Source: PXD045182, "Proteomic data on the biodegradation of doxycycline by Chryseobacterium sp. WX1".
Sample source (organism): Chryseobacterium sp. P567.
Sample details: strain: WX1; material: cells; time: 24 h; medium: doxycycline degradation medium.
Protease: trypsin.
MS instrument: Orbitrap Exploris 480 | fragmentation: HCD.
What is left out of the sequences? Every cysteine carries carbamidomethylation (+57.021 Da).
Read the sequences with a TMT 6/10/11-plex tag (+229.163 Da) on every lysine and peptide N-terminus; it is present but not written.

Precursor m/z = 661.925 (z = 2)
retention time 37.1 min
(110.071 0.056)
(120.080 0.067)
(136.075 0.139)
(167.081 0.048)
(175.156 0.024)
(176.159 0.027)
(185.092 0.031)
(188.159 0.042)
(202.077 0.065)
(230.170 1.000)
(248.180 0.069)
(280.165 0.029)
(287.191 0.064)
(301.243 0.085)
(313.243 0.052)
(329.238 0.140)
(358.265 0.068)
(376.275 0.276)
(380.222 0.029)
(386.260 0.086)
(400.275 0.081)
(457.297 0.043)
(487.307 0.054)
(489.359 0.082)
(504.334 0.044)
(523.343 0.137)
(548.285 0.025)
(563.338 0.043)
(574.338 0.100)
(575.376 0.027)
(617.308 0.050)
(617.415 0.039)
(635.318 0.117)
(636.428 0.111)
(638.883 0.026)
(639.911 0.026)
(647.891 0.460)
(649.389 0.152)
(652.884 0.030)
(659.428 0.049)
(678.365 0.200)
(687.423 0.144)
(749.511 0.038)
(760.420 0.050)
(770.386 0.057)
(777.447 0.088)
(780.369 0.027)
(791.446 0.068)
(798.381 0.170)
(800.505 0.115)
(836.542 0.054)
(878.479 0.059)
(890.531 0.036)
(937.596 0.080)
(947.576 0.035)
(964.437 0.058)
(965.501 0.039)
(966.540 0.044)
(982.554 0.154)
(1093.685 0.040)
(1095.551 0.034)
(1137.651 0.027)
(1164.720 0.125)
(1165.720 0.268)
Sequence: GVTSIIFK (prob. 0.99)
PTMs: only the fixed ones; Chemical formula: C57[13C]8H109N11[15N]2O15; Intensity explained: 41%; Bonds covered: 7 of 7; Order not shown by the fragments: none
Fragment annotation:
120.08,F immonium
230.17,cleaved tag
287.19,b1
358.27,a2
376.28,y1
386.26,b2
487.31,b3
523.34,y2
574.34,b4
636.43,y3
659.43,a5
687.42,b5
749.51,y4
800.51,b6
836.54,y5
937.60,y6
947.58,b7